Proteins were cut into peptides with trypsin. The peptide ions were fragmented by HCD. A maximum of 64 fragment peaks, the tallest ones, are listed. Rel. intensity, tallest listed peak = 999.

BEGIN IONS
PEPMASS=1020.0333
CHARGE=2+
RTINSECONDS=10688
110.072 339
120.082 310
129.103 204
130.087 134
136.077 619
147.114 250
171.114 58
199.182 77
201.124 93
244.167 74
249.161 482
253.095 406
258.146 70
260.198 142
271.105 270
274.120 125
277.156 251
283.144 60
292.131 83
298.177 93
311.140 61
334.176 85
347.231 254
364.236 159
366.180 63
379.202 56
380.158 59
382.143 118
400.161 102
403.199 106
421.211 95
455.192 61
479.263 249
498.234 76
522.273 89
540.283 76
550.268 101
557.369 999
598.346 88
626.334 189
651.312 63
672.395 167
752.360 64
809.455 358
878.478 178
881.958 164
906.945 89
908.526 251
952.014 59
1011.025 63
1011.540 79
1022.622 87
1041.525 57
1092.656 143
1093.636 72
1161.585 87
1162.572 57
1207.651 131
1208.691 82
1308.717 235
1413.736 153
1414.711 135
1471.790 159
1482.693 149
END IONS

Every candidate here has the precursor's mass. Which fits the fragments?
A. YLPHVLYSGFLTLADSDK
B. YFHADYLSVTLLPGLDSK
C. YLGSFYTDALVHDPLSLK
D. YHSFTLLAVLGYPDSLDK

Candidate C: YLGSFYTDALVHDPLSLK.

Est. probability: 0.99
Identified fragments: 557.369 y5, 136.077 Y immonium, 249.161 a2, 253.095 int HD, 809.455 y7, 110.072 H immonium, 120.082 F immonium, 347.231 y3, 277.156 b2, 908.526 y8, 147.114 y1, 1308.717 y12, 129.103 y1-H2O, 672.395 y6, 881.958 y16++, 1471.790 y13, 1482.693 b13, 1092.656 y10, 260.198 y2, 130.087 y1-NH3, 274.120 int GSF-H2O, 403.199 b4-H2O, 550.268 b5-H2O, 421.211 b4, 201.124 int LS, 298.177 int PLS, 334.176 b3, 292.131 int GSF, 258.146 int LGS, 1011.025 precursor-H2O++, 455.192 int GSFY, 311.140 int FY, 283.144 int FY-CO, 171.114 int LG